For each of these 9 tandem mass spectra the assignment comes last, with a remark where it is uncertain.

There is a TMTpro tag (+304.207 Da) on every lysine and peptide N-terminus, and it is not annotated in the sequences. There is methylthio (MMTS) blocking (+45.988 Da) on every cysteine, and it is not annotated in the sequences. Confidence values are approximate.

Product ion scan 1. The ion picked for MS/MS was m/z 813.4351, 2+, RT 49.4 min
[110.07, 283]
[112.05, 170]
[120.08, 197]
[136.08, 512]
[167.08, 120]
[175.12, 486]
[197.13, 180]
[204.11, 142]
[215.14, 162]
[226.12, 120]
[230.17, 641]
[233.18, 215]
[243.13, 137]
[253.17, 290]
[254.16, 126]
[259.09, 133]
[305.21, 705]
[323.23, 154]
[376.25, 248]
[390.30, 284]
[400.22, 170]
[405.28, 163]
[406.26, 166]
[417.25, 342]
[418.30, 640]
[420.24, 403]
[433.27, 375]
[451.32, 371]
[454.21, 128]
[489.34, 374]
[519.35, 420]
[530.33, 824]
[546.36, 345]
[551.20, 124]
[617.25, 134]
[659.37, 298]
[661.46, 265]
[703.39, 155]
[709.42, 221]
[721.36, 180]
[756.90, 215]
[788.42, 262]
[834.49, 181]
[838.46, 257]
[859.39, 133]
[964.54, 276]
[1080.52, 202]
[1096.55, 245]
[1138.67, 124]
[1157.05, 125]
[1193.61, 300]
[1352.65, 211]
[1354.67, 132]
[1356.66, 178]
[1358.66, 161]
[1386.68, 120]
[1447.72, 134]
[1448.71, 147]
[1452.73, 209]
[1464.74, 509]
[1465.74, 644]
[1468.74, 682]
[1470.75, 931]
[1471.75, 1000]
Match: QLYEEEIREL
Reliability: confident
PTMs: only the fixed ones
Taxon: Homo sapiens
Fragment assignments:
[110.07, 283] [unknown]
[112.05, 170] [unknown]
[120.08, 197] [unknown]
[136.08, 512] [Imm-Y]
[167.08, 120] [unknown]
[175.12, 486] [unknown]
[197.13, 180] [unknown]
[204.11, 142] [unknown]
[215.14, 162] [unknown]
[226.12, 120] [unknown]
[230.17, 641] [unknown]
[233.18, 215] [unknown]
[243.13, 137] [y2-H2O]
[253.17, 290] [unknown]
[254.16, 126] [unknown]
[259.09, 133] [unknown]
[305.21, 705] [cleaved tag]
[323.23, 154] [unknown]
[376.25, 248] [unknown]
[390.30, 284] [unknown]
[400.22, 170] [y3-NH3]
[405.28, 163] [a1]
[406.26, 166] [unknown]
[417.25, 342] [y3]
[418.30, 640] [unknown]
[420.24, 403] [unknown]
[433.27, 375] [b1]
[451.32, 371] [unknown]
[454.21, 128] [unknown]
[489.34, 374] [unknown]
[519.35, 420] [unknown]
[530.33, 824] [y4]
[546.36, 345] [b2]
[551.20, 124] [int(YEEE)]
[617.25, 134] [unknown]
[659.37, 298] [y5]
[661.46, 265] [unknown]
[703.39, 155] [unknown]
[709.42, 221] [b3]
[721.36, 180] [unknown]
[756.90, 215] [unknown]
[788.42, 262] [y6]
[834.49, 181] [unknown]
[838.46, 257] [b4]
[859.39, 133] [unknown]
[964.54, 276] [unknown]
[1080.52, 202] [y8]
[1096.55, 245] [b6]
[1138.67, 124] [unknown]
[1157.05, 125] [unknown]
[1193.61, 300] [y9]
[1352.65, 211] [unknown]
[1354.67, 132] [unknown]
[1356.66, 178] [unknown]
[1358.66, 161] [unknown]
[1386.68, 120] [unknown]
[1447.72, 134] [unknown]
[1448.71, 147] [unknown]
[1452.73, 209] [unknown]
[1464.74, 509] [unknown]
[1465.74, 644] [unknown]
[1468.74, 682] [unknown]
[1470.75, 931] [unknown]
[1471.75, 1000] [unknown]

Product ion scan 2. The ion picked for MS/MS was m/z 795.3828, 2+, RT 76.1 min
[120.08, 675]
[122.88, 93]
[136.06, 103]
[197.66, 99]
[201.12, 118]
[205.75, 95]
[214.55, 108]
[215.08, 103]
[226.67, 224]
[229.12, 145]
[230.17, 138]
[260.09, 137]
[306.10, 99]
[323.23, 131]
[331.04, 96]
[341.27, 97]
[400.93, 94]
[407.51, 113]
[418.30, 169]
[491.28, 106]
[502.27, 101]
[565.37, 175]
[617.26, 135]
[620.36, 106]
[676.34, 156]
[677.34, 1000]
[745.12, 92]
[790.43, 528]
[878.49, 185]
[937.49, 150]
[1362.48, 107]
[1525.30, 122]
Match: GEADLFDSGDIF
Reliability: tentative
Fragment assignments:
[120.08, 675] [Imm-F]
[122.88, 93] [unknown]
[136.06, 103] [unknown]
[197.66, 99] [unknown]
[201.12, 118] [int(DL-CO)]
[205.75, 95] [unknown]
[214.55, 108] [unknown]
[215.08, 103] [unknown]
[226.67, 224] [unknown]
[229.12, 145] [int(DL)]
[230.17, 138] [unknown]
[260.09, 137] [int(DSG)]
[306.10, 99] [unknown]
[323.23, 131] [unknown]
[331.04, 96] [unknown]
[341.27, 97] [unknown]
[400.93, 94] [unknown]
[407.51, 113] [unknown]
[418.30, 169] [unknown]
[491.28, 106] [b2]
[502.27, 101] [unknown]
[565.37, 175] [unknown]
[617.26, 135] [unknown]
[620.36, 106] [unknown]
[676.34, 156] [unknown]
[677.34, 1000] [b4]
[745.12, 92] [unknown]
[790.43, 528] [b5]
[878.49, 185] [unknown]
[937.49, 150] [b6]
[1362.48, 107] [unknown]
[1525.30, 122] [unknown]

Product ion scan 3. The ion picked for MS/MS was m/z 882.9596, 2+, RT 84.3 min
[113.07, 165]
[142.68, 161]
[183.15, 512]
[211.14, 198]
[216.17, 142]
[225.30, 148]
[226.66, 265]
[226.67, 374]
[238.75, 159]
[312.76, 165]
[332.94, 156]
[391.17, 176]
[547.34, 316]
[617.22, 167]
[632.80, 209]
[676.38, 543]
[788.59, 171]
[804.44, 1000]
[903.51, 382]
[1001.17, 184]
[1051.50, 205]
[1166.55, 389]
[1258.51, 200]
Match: ELEQVCNPIISGL
Reliability: leaning
Fragment assignments:
[113.07, 165] [unknown]
[142.68, 161] [unknown]
[183.15, 512] [int(PI-CO)]
[211.14, 198] [int(PI)]
[216.17, 142] [unknown]
[225.30, 148] [unknown]
[226.66, 265] [unknown]
[226.67, 374] [unknown]
[238.75, 159] [unknown]
[312.76, 165] [unknown]
[332.94, 156] [unknown]
[391.17, 176] [unknown]
[547.34, 316] [b2]
[617.22, 167] [unknown]
[632.80, 209] [unknown]
[676.38, 543] [b3]
[788.59, 171] [unknown]
[804.44, 1000] [b4]
[903.51, 382] [b5]
[1001.17, 184] [unknown]
[1051.50, 205] [unknown]
[1166.55, 389] [b7]
[1258.51, 200] [unknown]

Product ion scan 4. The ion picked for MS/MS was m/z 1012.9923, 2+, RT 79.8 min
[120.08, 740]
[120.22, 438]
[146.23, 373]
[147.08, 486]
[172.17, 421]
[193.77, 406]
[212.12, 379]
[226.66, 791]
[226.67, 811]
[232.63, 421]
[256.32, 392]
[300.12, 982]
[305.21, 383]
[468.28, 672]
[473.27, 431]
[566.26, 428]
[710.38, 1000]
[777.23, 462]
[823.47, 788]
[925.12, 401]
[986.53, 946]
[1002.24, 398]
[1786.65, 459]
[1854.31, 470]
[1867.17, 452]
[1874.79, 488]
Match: YQNLYIPSDFFDAQ
Reliability: leaning
Fragment assignments:
[120.08, 740] [Imm-F]
[120.22, 438] [unknown]
[146.23, 373] [unknown]
[147.08, 486] [y1]
[172.17, 421] [unknown]
[193.77, 406] [unknown]
[212.12, 379] [unknown]
[226.66, 791] [unknown]
[226.67, 811] [unknown]
[232.63, 421] [unknown]
[256.32, 392] [unknown]
[300.12, 982] [int(PSD)]
[305.21, 383] [cleaved tag]
[468.28, 672] [b1]
[473.27, 431] [unknown]
[566.26, 428] [unknown]
[710.38, 1000] [b3]
[777.23, 462] [unknown]
[823.47, 788] [b4]
[925.12, 401] [unknown]
[986.53, 946] [b5]
[1002.24, 398] [unknown]
[1786.65, 459] [unknown]
[1854.31, 470] [unknown]
[1867.17, 452] [unknown]
[1874.79, 488] [unknown]

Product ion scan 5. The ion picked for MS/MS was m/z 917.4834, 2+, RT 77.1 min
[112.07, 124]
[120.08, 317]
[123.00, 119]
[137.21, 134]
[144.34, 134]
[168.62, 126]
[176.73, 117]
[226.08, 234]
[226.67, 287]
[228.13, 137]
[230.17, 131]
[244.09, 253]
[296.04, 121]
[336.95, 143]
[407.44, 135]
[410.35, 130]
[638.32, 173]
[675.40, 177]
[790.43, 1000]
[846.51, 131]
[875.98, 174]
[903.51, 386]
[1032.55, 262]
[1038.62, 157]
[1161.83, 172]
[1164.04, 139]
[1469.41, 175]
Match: GLAEDIENEVVQIT
Reliability: leaning
Fragment assignments:
[112.07, 124] [unknown]
[120.08, 317] [unknown]
[123.00, 119] [unknown]
[137.21, 134] [unknown]
[144.34, 134] [unknown]
[168.62, 126] [unknown]
[176.73, 117] [unknown]
[226.08, 234] [unknown]
[226.67, 287] [unknown]
[228.13, 137] [unknown]
[230.17, 131] [unknown]
[244.09, 253] [unknown]
[296.04, 121] [unknown]
[336.95, 143] [unknown]
[407.44, 135] [unknown]
[410.35, 130] [unknown]
[638.32, 173] [unknown]
[675.40, 177] [b4]
[790.43, 1000] [b5]
[846.51, 131] [unknown]
[875.98, 174] [unknown]
[903.51, 386] [b6]
[1032.55, 262] [b7]
[1038.62, 157] [unknown]
[1161.83, 172] [unknown]
[1164.04, 139] [unknown]
[1469.41, 175] [unknown]

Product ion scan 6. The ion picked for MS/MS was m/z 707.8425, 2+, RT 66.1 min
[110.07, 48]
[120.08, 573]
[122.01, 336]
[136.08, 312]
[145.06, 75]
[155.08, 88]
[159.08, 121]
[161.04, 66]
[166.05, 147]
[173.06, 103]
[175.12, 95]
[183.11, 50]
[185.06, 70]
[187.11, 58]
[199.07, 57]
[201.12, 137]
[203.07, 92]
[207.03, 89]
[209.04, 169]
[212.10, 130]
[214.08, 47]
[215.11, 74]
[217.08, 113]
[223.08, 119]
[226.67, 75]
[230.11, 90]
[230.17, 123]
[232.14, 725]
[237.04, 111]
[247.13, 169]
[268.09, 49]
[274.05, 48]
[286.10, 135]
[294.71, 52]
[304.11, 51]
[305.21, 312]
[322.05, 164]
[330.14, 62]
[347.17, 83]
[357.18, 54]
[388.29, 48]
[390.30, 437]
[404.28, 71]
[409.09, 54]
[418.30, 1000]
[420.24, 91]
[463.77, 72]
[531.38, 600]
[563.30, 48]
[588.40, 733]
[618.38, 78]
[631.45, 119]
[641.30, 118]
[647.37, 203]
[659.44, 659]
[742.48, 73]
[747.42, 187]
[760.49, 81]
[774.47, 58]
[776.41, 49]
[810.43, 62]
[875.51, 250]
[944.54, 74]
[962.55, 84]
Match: IIGATDSCGDL
Reliability: confident
PTMs: only the fixed ones
Taxon: Homo sapiens
Fragment assignments:
[110.07, 48] [unknown]
[120.08, 573] [unknown]
[122.01, 336] [unknown]
[136.08, 312] [unknown]
[145.06, 75] [unknown]
[155.08, 88] [unknown]
[159.08, 121] [unknown]
[161.04, 66] [unknown]
[166.05, 147] [unknown]
[173.06, 103] [unknown]
[175.12, 95] [unknown]
[183.11, 50] [unknown]
[185.06, 70] [unknown]
[187.11, 58] [unknown]
[199.07, 57] [unknown]
[201.12, 137] [unknown]
[203.07, 92] [unknown]
[207.03, 89] [unknown]
[209.04, 169] [unknown]
[212.10, 130] [int(GAT-H2O)]
[214.08, 47] [unknown]
[215.11, 74] [unknown]
[217.08, 113] [unknown]
[223.08, 119] [unknown]
[226.67, 75] [unknown]
[230.11, 90] [int(GAT)]
[230.17, 123] [unknown]
[232.14, 725] [unknown]
[237.04, 111] [unknown]
[247.13, 169] [y2]
[268.09, 49] [unknown]
[274.05, 48] [unknown]
[286.10, 135] [int(TDS-H2O)]
[294.71, 52] [unknown]
[304.11, 51] [int(TDS)]
[305.21, 312] [cleaved tag]
[322.05, 164] [int(CGD)]
[330.14, 62] [unknown]
[347.17, 83] [unknown]
[357.18, 54] [unknown]
[388.29, 48] [unknown]
[390.30, 437] [a1]
[404.28, 71] [unknown]
[409.09, 54] [int(DSCG)]
[418.30, 1000] [b1]
[420.24, 91] [unknown]
[463.77, 72] [unknown]
[531.38, 600] [b2]
[563.30, 48] [unknown]
[588.40, 733] [b3]
[618.38, 78] [unknown]
[631.45, 119] [a4]
[641.30, 118] [unknown]
[647.37, 203] [unknown]
[659.44, 659] [b4]
[742.48, 73] [b5-H2O]
[747.42, 187] [unknown]
[760.49, 81] [b5]
[774.47, 58] [unknown]
[776.41, 49] [unknown]
[810.43, 62] [unknown]
[875.51, 250] [b6]
[944.54, 74] [b7-H2O]
[962.55, 84] [b7]

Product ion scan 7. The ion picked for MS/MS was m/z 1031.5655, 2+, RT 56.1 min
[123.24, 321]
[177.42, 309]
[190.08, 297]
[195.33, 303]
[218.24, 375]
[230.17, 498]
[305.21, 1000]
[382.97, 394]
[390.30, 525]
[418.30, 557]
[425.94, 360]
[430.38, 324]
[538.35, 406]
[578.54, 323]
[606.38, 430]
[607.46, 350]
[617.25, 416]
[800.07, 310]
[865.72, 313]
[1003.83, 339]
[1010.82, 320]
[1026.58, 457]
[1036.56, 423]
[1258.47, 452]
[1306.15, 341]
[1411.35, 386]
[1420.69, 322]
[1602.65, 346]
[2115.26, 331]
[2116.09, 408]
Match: ITSGPFEPDLYKS
Reliability: leaning
Fragment assignments:
[123.24, 321] [unknown]
[177.42, 309] [unknown]
[190.08, 297] [unknown]
[195.33, 303] [unknown]
[218.24, 375] [unknown]
[230.17, 498] [unknown]
[305.21, 1000] [cleaved tag]
[382.97, 394] [unknown]
[390.30, 525] [a1]
[418.30, 557] [b1]
[425.94, 360] [unknown]
[430.38, 324] [unknown]
[538.35, 406] [y2]
[578.54, 323] [unknown]
[606.38, 430] [b3]
[607.46, 350] [unknown]
[617.25, 416] [unknown]
[800.07, 310] [unknown]
[865.72, 313] [unknown]
[1003.83, 339] [unknown]
[1010.82, 320] [unknown]
[1026.58, 457] [y6]
[1036.56, 423] [b7]
[1258.47, 452] [unknown]
[1306.15, 341] [unknown]
[1411.35, 386] [unknown]
[1420.69, 322] [unknown]
[1602.65, 346] [unknown]
[2115.26, 331] [unknown]
[2116.09, 408] [unknown]

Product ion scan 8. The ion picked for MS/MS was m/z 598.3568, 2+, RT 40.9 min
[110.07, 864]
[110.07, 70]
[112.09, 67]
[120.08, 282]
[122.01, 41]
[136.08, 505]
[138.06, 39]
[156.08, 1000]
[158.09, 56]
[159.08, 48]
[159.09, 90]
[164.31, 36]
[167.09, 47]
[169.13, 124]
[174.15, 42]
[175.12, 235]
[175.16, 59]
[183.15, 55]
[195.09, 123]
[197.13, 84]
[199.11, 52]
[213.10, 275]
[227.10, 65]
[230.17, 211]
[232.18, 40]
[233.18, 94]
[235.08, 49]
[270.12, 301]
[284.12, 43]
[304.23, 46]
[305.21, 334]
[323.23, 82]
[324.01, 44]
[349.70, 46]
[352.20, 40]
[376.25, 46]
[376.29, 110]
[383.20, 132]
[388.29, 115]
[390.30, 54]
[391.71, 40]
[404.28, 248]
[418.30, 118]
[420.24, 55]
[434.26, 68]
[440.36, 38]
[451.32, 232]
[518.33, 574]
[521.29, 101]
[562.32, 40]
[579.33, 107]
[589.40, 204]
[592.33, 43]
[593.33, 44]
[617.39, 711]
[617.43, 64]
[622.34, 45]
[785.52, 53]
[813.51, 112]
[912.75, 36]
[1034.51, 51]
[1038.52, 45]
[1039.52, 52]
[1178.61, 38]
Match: VNVPVIGGH
Reliability: confident
PTMs: only the fixed ones
Taxon: Homo sapiens
Fragment assignments:
[110.07, 864] [Imm-H]
[110.07, 70] [unknown]
[112.09, 67] [unknown]
[120.08, 282] [unknown]
[122.01, 41] [unknown]
[136.08, 505] [unknown]
[138.06, 39] [unknown]
[156.08, 1000] [y1]
[158.09, 56] [unknown]
[159.08, 48] [unknown]
[159.09, 90] [unknown]
[164.31, 36] [unknown]
[167.09, 47] [unknown]
[169.13, 124] [int(VP-CO)]
[174.15, 42] [unknown]
[175.12, 235] [unknown]
[175.16, 59] [unknown]
[183.15, 55] [unknown]
[195.09, 123] [y2-H2O]
[197.13, 84] [int(VP)]
[199.11, 52] [unknown]
[213.10, 275] [y2]
[227.10, 65] [unknown]
[230.17, 211] [unknown]
[232.18, 40] [unknown]
[233.18, 94] [unknown]
[235.08, 49] [unknown]
[270.12, 301] [y3]
[284.12, 43] [unknown]
[304.23, 46] [unknown]
[305.21, 334] [cleaved tag]
[323.23, 82] [unknown]
[324.01, 44] [unknown]
[349.70, 46] [unknown]
[352.20, 40] [unknown]
[376.25, 46] [unknown]
[376.29, 110] [a1]
[383.20, 132] [y4]
[388.29, 115] [unknown]
[390.30, 54] [unknown]
[391.71, 40] [unknown]
[404.28, 248] [b1]
[418.30, 118] [unknown]
[420.24, 55] [unknown]
[434.26, 68] [unknown]
[440.36, 38] [unknown]
[451.32, 232] [unknown]
[518.33, 574] [b2]
[521.29, 101] [unknown]
[562.32, 40] [unknown]
[579.33, 107] [y6]
[589.40, 204] [a3]
[592.33, 43] [unknown]
[593.33, 44] [unknown]
[617.39, 711] [b3]
[617.43, 64] [unknown]
[622.34, 45] [unknown]
[785.52, 53] [a5]
[813.51, 112] [b5]
[912.75, 36] [unknown]
[1034.51, 51] [unknown]
[1038.52, 45] [unknown]
[1039.52, 52] [unknown]
[1178.61, 38] [unknown]

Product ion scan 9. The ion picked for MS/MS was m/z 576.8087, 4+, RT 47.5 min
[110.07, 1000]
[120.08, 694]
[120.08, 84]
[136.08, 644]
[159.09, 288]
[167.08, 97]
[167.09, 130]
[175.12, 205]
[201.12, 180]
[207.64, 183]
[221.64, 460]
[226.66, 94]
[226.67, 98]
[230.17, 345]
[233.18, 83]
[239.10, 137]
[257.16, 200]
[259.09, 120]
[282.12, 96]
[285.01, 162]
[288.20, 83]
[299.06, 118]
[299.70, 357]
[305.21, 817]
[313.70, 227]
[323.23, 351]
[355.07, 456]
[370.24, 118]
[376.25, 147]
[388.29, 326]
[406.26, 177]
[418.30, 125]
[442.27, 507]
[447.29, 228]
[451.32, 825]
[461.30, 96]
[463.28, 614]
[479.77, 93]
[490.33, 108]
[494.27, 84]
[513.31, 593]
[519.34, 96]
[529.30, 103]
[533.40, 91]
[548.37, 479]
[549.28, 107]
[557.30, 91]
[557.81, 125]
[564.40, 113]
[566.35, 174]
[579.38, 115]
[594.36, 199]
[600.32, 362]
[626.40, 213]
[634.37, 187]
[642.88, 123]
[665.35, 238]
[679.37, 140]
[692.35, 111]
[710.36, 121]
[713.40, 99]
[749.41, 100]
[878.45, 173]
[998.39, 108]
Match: HAIIVDGHSVEELCK
Reliability: confident
PTMs: only the fixed ones
Taxon: Homo sapiens
Fragment assignments:
[110.07, 1000] [Imm-H]
[120.08, 694] [unknown]
[120.08, 84] [unknown]
[136.08, 644] [unknown]
[159.09, 288] [unknown]
[167.08, 97] [unknown]
[167.09, 130] [unknown]
[175.12, 205] [unknown]
[201.12, 180] [unknown]
[207.64, 183] [unknown]
[221.64, 460] [b1²⁺]
[226.66, 94] [unknown]
[226.67, 98] [unknown]
[230.17, 345] [unknown]
[233.18, 83] [unknown]
[239.10, 137] [unknown]
[257.16, 200] [b2²⁺]
[259.09, 120] [unknown]
[282.12, 96] [int(GHS)]
[285.01, 162] [unknown]
[288.20, 83] [unknown]
[299.06, 118] [unknown]
[299.70, 357] [unknown]
[305.21, 817] [cleaved tag]
[313.70, 227] [b3²⁺]
[323.23, 351] [unknown]
[355.07, 456] [unknown]
[370.24, 118] [b4²⁺]
[376.25, 147] [unknown]
[388.29, 326] [unknown]
[406.26, 177] [unknown]
[418.30, 125] [unknown]
[442.27, 507] [b1]
[447.29, 228] [unknown]
[451.32, 825] [y1]
[461.30, 96] [unknown]
[463.28, 614] [unknown]
[479.77, 93] [unknown]
[490.33, 108] [unknown]
[494.27, 84] [unknown]
[513.31, 593] [b2]
[519.34, 96] [unknown]
[529.30, 103] [unknown]
[533.40, 91] [unknown]
[548.37, 479] [unknown]
[549.28, 107] [unknown]
[557.30, 91] [unknown]
[557.81, 125] [unknown]
[564.40, 113] [unknown]
[566.35, 174] [unknown]
[579.38, 115] [unknown]
[594.36, 199] [unknown]
[600.32, 362] [y2]
[626.40, 213] [b3]
[634.37, 187] [unknown]
[642.88, 123] [unknown]
[665.35, 238] [unknown]
[679.37, 140] [unknown]
[692.35, 111] [unknown]
[710.36, 121] [unknown]
[713.40, 99] [y3]
[749.41, 100] [unknown]
[878.45, 173] [unknown]
[998.39, 108] [unknown]

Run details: Sample organism: Homo sapiens. The sample: strain: LNCaP; material: nuclear lysate. The digest was prepared with trypsin. Mass spectrometer: Orbitrap Exploris 480. Fragmentation method: HCD.